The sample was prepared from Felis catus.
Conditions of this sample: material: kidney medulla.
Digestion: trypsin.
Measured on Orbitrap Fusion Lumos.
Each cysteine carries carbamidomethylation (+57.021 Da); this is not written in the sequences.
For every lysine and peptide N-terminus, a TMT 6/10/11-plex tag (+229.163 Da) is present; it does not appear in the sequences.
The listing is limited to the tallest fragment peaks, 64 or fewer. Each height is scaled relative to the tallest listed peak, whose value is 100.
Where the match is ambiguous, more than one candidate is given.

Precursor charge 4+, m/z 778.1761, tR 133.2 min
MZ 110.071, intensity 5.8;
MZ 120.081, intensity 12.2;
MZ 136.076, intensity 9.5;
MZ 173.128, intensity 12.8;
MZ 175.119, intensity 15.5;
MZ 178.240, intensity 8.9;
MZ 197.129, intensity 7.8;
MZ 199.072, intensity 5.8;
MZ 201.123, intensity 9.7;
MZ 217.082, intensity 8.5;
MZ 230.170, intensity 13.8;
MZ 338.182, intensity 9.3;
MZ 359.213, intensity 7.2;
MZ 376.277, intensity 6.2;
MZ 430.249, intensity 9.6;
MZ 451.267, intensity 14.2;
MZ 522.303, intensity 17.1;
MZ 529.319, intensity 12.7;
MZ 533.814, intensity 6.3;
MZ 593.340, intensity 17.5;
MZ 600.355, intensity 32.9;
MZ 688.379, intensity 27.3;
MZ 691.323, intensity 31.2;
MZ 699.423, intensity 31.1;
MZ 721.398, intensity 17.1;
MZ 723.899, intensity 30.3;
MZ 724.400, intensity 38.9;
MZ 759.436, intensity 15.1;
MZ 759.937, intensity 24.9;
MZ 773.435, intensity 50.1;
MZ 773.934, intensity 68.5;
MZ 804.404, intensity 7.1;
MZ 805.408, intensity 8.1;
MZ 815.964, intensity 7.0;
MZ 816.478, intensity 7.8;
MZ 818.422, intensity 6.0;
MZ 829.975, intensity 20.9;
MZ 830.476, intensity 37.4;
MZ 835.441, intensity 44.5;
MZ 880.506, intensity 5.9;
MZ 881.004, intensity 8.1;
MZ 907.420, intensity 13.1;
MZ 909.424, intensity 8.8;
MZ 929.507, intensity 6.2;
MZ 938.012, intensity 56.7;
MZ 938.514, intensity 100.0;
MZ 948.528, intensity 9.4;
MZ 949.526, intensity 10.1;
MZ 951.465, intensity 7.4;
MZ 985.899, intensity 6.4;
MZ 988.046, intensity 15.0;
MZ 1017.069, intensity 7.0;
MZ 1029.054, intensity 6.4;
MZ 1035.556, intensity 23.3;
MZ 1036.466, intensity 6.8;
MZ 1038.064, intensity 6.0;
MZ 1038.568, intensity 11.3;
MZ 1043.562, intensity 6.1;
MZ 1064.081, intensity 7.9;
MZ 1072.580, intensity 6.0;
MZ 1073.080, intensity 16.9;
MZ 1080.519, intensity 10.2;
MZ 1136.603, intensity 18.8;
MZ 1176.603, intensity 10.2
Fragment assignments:
* 175.119 = y1
* 338.182 = y2
* 451.267 = y3
* 522.303 = y4
* 593.340 = y5
* 721.398 = y6
* 835.441 = y7
* 948.528 = y8
* 1035.556 = y9
* 1136.603 = y10
* 359.213 = b1
* 430.249 = b2
* 529.319 = b3
* 600.355 = b4
* 699.423 = b5
* 533.814 = b8^2
* 688.379 = b11^2
* 723.899 = b12^2
* 773.435 = b13^2
* 829.975 = b14^2
* 880.506 = b15^2
* 938.012 = b16^2
* 1038.064 = b18^2
* 818.422 = y7-NH3
* 929.507 = b16-NH3^2
* 1072.580 = b19-H2O^2
* 1073.080 = b19-NH3^2
* 173.128 = internal VT-CO
* 197.129 = internal VP
* 199.072 = internal TD-H2O
* 201.123 = internal VT
* 217.082 = internal TD
* 136.076 = Y immonium
* 230.170 = tag ion
* 724.400 = b12^2 13C
* 773.934 = b13^2 13C
* 830.476 = b14^2 13C
* 881.004 = b15^2 13C
* 938.514 = b16^2 13C
* 949.526 = y8 13C
* 1038.568 = b18^2 13C
Best hit: EAVAVPNRPPDAVLTDVTSLNQAALYR
Confidence: firm
Molecular formula: C134[13C]4H226N37[15N]O43; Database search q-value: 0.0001; Species: Felis catus; Observed mass: 3108.675 Da